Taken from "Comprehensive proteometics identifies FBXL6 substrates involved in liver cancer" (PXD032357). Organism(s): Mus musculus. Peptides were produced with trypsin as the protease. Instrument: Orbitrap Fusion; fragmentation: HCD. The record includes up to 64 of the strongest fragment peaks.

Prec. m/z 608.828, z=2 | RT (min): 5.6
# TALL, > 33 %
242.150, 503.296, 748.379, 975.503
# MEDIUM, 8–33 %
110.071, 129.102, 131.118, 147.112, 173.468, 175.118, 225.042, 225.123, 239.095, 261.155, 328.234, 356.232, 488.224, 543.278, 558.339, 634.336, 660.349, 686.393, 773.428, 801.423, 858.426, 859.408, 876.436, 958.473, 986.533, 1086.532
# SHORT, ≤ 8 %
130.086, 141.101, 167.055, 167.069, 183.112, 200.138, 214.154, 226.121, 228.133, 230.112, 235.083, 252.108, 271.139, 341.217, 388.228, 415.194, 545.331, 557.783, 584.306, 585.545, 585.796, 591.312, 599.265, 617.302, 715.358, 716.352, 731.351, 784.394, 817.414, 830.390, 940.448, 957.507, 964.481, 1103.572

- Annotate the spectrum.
  y1-H2O	129.102
y1-NH3	130.086
y1	147.112
int(QV-CO)	200.138
a2	214.154
b2-NH3	225.123
int(QV)	228.133
b2	242.150
y2	261.155
b3	341.217
y3	503.296
y4-NH3	617.302
y4	634.336
y5-NH3	731.351
y5	748.379
y6-NH3	859.408
y6	876.436
y7-NH3	958.473
y7	975.503
y8-NH3	1086.532
y8	1103.572

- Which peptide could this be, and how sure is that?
  IQVQNMK(gg)NK
Conf.: secure

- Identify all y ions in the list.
  y1, y2, y3, y4, y5, y6, y7 and y8.

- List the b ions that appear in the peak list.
  b2 and b3.